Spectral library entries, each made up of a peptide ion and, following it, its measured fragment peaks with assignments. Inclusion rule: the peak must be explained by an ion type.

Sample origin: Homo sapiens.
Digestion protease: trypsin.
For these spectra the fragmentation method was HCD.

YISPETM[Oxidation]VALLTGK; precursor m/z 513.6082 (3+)
{129.101, 12} "y1-H2O+"
{130.086, 3} "y1-NH3+"
{136.075, 64} "imm Y"
{147.112, 9} "y1+"
{157.096, 6} "internal SP-CO"
{185.091, 13} "internal SP"
{186.122, 5} "y2-H2O+"
{204.134, 19} "y2+"
{227.102, 5} "internal PE"
{249.159, 100} "a2+"
{277.153, 19} "b2+"
{296.122, 5} "internal SPE-H2O"
{305.181, 39} "y3+"
{310.138, 12} "internal PET-H2O"
{314.133, 14} "internal SPE"
{328.148, 4} "internal PET"
{364.183, 6} "b3+"
{415.180, 5} "internal SPET"
{418.264, 26} "y4+"
{531.351, 40} "y5+"
{579.315, 4} "y11-H2O++"
{579.812, 4} "y11-NH3++"
{588.319, 14} "y11++"
{599.835, 13} "y12-CH4SO++"
{602.385, 46} "y6+"
{622.827, 4} "y12-H2O++"
{623.326, 9} "y12-NH3++"
{631.834, 4} "y12++"
{632.335, 5} "y12++ M+1"
{673.317, 15} "b6-H2O+"
{701.457, 29} "y7+"
{838.364, 9} "b7+"
{848.481, 10} "y8+"
{885.536, 10} "y9-CH4SO+"
{949.527, 4} "y9+"
Est. probability: 0.99